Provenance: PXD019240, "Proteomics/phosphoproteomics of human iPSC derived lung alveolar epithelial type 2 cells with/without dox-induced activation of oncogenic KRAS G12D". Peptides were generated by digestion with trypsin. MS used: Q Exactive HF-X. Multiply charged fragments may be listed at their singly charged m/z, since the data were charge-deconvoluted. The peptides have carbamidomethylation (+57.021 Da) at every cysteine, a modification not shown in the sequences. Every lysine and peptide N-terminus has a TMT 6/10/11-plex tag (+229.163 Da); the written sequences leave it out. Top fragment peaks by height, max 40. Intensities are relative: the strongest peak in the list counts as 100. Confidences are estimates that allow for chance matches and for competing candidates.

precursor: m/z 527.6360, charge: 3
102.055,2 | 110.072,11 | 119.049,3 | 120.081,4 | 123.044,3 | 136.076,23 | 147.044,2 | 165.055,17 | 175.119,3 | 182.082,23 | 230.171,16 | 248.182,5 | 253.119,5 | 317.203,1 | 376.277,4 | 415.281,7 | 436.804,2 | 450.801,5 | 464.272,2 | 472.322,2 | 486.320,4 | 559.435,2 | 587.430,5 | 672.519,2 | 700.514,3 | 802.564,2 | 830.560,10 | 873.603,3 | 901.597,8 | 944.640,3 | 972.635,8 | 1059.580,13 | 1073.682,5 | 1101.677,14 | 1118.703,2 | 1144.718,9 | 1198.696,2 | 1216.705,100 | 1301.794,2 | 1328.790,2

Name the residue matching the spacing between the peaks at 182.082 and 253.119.
The observed gap, 71.037, agrees with the residue mass of alanine (A), 71.037.

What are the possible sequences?
KLEAAEDIAY
Conf.: 99%
Other contenders: none in contention

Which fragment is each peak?
182.08 y1 +Y, 253.12 y2 +A, 587.43 b1 +K, 700.51 b2 +L, 415.28 b3++ +E, 450.80 b4++ +A, 486.32 b5++ +A, 1328.79 b8 +EDI, 559.44 a1, 672.52 a2, 102.06 imm E, 136.08 imm Y, 230.17 whole tag

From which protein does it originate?
Prohibitin 1 (PHB1, P35232), residues 240 to 249.

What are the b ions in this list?
b1, b2, b3, b4, b5 and b8.

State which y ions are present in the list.
y1 and y2.